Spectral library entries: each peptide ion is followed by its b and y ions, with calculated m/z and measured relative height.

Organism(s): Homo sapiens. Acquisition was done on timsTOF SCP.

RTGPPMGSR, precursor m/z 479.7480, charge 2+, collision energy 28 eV
315.18 (970)[b3+] 319.17 (659)[y3+] 412.23 (999)[b4+] 450.21 (485)[y4+]
547.27 (611)[y5+] 640.32 (601)[b6+] 644.32 (611)[y6+] 697.35 (640)[b7+]
701.34 (213)[y7+] 784.38 (407)[b8+] 802.39 (456)[y8+]

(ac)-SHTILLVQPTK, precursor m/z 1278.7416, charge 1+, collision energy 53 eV
345.21 (788)[y3+] 481.24 (550)[b4+] 572.34 (596)[y5+] 594.32 (843)[b5+]
707.41 (440)[b6+] 806.48 (999)[b7+] 934.54 (211)[b8+]

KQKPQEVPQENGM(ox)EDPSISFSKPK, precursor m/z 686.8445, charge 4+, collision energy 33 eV
372.26 (482)[y3+] 385.26 (715)[b3+] 403.74 (704)[y7++] 419.74 (760)[b7++]
459.29 (250)[y4+] 468.27 (511)[b8++] 495.78 (363)[y9++] 532.30 (653)[b9++]
606.36 (301)[y5+] 610.37 (619)[b5+] 653.84 (477)[b11++] 682.35 (517)[b12++]
691.34 (482)[y12++] 693.39 (999)[y6+] 739.41 (284)[b6+] 755.87 (454)[b13++]
776.87 (369)[y14++] 806.48 (465)[y7+] 838.48 (812)[b7+] 841.39 (766)[y15++]
877.90 (579)[b15++] 893.51 (738)[y8+] 953.95 (534)[y17++] 990.56 (51)[y9+]
1003.48 (619)[y18++] 1026.49 (454)[b18++] 1105.59 (397)[y10+] 1363.70 (244)[b12+]

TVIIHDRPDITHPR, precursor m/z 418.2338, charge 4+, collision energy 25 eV
255.64 (194)[y4++] 272.17 (357)[y2+] 314.21 (67)[b3+] 409.23 (194)[y3+]
418.22 (516)[y7++] 418.24 (67)[b7++] 496.28 (508)[y8++] 510.28 (410)[y4+]
524.28 (498)[b9++] 553.79 (582)[y9++] 622.32 (999)[y10++] 623.36 (205)[y5+]
678.86 (431)[y11++] 679.38 (816)[b6+] 738.39 (240)[y6+] 835.44 (230)[y7+]